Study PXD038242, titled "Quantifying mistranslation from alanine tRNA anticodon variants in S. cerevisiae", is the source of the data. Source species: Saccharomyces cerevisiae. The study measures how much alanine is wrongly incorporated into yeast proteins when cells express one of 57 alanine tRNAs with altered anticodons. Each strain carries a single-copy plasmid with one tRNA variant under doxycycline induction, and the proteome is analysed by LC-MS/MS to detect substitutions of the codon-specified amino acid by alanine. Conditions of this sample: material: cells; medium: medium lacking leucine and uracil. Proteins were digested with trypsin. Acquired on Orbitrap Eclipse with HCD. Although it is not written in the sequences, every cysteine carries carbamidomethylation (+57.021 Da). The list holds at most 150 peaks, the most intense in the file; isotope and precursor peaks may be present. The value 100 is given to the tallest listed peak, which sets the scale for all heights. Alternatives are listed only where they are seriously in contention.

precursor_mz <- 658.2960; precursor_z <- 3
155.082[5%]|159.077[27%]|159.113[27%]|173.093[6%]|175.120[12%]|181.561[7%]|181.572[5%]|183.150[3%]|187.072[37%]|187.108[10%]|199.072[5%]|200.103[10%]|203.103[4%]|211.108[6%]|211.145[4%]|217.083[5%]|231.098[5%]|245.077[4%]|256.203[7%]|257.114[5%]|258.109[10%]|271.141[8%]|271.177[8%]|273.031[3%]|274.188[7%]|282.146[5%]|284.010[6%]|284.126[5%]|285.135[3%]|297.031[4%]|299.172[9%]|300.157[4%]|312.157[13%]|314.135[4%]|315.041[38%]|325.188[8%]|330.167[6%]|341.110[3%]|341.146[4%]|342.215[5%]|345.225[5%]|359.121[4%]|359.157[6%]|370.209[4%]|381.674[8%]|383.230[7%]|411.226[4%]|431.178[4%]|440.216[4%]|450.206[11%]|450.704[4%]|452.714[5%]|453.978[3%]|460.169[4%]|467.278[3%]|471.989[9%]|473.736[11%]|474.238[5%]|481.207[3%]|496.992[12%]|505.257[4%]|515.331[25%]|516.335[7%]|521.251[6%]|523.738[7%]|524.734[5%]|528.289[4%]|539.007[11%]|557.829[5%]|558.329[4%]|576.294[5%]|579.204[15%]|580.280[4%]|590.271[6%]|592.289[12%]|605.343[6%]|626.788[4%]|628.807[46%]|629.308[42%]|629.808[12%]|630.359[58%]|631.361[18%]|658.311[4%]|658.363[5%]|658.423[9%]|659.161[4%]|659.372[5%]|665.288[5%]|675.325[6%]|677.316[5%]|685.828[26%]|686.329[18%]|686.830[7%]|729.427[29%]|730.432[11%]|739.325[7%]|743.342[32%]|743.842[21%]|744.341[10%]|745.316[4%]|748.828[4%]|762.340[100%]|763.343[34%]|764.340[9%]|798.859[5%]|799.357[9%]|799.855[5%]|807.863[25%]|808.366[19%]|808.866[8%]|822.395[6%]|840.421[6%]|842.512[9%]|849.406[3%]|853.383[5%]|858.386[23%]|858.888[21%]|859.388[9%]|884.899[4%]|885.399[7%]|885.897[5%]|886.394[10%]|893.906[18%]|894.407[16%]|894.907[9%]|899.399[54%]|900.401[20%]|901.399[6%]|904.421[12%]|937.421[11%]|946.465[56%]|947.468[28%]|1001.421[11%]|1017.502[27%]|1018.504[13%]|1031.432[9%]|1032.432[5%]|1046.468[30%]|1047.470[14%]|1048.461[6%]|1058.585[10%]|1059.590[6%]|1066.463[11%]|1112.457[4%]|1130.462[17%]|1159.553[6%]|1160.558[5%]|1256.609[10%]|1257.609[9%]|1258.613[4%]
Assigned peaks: y5 762.340; y6 899.399; y9^2+ 628.807; y9^2+ 13C 629.308; b2 187.072; y5 13C 763.343; y11^2+ 743.342; y7 1046.468; a2 159.077; y10^2+ 685.828; y12^2+ 807.863; y13^2+ 858.386; y11^2+ 13C 743.842; y13^2+ 13C 858.888; y6 13C 900.401; y12^2+ 13C 808.366; y10^2+ 13C 686.329; y14^2+ 893.906; y14^2+ 13C 894.407; y7 13C 1047.470; y9^2+ 13C2 629.808; y1 175.120; y6^2+ 450.206; b3 258.109; y9 1256.609; y11^2+ 13C2 744.341; y14-NH3^2+ 13C2 886.394; y12-NH3^2+ 799.357; y5 13C2 764.340; y14^2+ 13C2 894.907; y13^2+ 13C2 859.388; y9 13C 1257.609; y12^2+ 13C2 808.866; internal NPL 325.188; y5^2+ 381.674; y10^2+ 13C2 686.830; y7^2+ 523.738; y14-NH3^2+ 885.399; y8 1159.553; b4 359.157; y6 13C2 901.399; internal AT 173.093; y12-NH3^2+ 13C 799.855; y10-NH3^2+ 677.316; internal ED-CO 217.083; y12-H2O^2+ 798.859; y8 13C 1160.558; internal TE 231.098; internal AT-H2O 155.082; y14-NH3^2+ 13C 885.897; y4 665.288; y9 13C2 1258.613; y3 505.257; internal TEDN 460.169; internal TE-CO 203.103; internal EATE 431.178; y6^2+ 13C 450.704; y14-H2O^2+ 884.899; y8^2+ 580.280; internal ED 245.077; internal PL 211.145; b4-H2O 341.146; y5-NH3 745.316; internal EDN 359.121; internal DNPL 440.216; internal EDN-H2O 341.110; internal FH 285.135; internal PL-CO 183.150
Suggested sequence: GEATEDNPLFHPCK[Acetyl]CR (very strong)
Mods: acetylation on K14; Formula: C82H125N25O28S2; Matched intensity: 53%; Cleavages seen: 13 of 15; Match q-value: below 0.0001; Observed mass: 1971.866 Da; Order not shown by the fragments: G1-E2, K14-C15